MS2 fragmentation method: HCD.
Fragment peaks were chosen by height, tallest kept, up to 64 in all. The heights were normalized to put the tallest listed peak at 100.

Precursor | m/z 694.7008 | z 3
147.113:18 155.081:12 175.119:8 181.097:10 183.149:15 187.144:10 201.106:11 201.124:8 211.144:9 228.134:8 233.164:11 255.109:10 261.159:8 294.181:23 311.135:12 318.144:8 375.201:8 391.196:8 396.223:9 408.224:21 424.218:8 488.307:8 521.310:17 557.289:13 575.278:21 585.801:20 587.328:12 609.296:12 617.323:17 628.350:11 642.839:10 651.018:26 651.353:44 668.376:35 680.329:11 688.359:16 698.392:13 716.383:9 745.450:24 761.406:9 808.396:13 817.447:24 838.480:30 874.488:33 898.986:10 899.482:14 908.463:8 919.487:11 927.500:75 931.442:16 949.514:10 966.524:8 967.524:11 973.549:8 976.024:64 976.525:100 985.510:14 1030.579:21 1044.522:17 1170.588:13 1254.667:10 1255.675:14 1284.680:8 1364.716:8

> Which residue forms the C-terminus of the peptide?
Lysine (K).

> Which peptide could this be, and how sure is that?
MPGYLRPETAQGIFLNFK [0.99]

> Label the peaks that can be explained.
147.113 y1, 294.181 y2, 408.224 y3, 521.310 y4, 261.159 y4^2, 668.376 y5, 838.480 y7, 1364.716 y12, 817.447 y14^2, 898.986 y15^2, 927.500 y16^2, 976.024 y17^2, 651.018 y17^3, 391.196 y3-NH3, 651.353 y5-NH3, 949.514 y8-NH3, 201.106 a2, 318.144 internal PGY, 375.201 internal FLN, 587.328 internal PGYLR, 899.482 y15^2+i, 976.525 y17^2+i